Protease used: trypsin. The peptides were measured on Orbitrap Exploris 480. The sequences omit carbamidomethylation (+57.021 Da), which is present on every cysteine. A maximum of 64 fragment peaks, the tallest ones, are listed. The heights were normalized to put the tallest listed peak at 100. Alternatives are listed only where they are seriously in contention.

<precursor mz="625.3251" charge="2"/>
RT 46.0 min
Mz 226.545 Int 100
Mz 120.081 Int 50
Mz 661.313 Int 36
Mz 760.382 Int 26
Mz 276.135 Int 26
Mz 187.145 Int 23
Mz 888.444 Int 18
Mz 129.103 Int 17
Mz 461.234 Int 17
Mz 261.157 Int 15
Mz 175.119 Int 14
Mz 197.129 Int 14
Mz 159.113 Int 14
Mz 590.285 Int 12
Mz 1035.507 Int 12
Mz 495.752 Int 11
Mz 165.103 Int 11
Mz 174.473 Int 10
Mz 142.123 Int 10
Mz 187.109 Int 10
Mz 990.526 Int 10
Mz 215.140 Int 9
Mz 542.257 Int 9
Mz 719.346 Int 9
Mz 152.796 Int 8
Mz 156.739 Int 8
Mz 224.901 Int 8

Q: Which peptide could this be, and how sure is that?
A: LTFQVAEAEGGK - confident, 99%

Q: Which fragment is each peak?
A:
120.081,imm F
129.103,y1-H2O
187.109,y2-NH3
187.145,a2
197.129,b2-H2O
215.140,b2
261.157,y3
276.135,int(FQ)
461.234,y5
590.285,y6
661.313,y7
760.382,y8
888.444,y9
1035.507,y10

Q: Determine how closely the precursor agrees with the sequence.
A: The theoretical value, m/z 625.3248, yields a relative error of +0.5 ppm.

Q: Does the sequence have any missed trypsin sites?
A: No site was missed.

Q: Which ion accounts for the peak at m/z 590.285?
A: m/z 590.285, ion y6, the last 6 residues (EAEGGK), charge 1+.

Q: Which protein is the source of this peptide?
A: Ribophorin II (FOMPIDRAFT_1030401, S8FGL5, Fomitopsis schrenkii), residues 57 to 68.